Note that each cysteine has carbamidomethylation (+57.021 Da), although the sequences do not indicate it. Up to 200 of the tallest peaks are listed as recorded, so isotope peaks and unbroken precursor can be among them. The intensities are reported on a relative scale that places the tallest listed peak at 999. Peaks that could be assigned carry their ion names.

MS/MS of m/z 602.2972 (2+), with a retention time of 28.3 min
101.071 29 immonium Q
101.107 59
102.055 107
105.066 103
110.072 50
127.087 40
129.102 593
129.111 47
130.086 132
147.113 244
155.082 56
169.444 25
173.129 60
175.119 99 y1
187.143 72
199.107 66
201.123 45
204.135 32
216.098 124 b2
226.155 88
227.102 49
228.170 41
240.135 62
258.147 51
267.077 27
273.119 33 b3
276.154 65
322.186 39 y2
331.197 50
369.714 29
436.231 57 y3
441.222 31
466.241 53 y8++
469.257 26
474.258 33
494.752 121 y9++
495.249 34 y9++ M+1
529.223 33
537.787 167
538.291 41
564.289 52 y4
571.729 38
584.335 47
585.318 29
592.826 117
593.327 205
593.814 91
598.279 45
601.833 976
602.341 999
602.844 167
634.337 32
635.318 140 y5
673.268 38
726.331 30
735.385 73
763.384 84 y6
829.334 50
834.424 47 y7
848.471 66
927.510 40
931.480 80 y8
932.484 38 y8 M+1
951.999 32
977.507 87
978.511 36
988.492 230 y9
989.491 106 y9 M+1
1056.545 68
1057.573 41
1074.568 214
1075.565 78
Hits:
1. SQGPAQAQNFR (near certain, 99%)
Elemental formula: C50H78N18O17 | Matched intensity: 18% | Bond coverage: 9 of 10 | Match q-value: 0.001 | Neutral mass: 1202.580 Da | Peptide ends: one end was not made by the enzyme | Order not shown by the fragments: S1-Q2

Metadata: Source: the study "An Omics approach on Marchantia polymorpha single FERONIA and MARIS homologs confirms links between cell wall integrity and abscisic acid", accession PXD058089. The biological material was derived from Marchantia polymorpha. Recorded for this sample: run type: fraction series; material: thallus with rhizoids; pooled conditions: Tak-1, Tak-2, Mpfer-1, Mpmri-1; extract: strong cation exchange fractionation; fraction: SCX fraction 7. Protein cleavage by trypsin. Acquisition: HCD on Q Exactive Plus.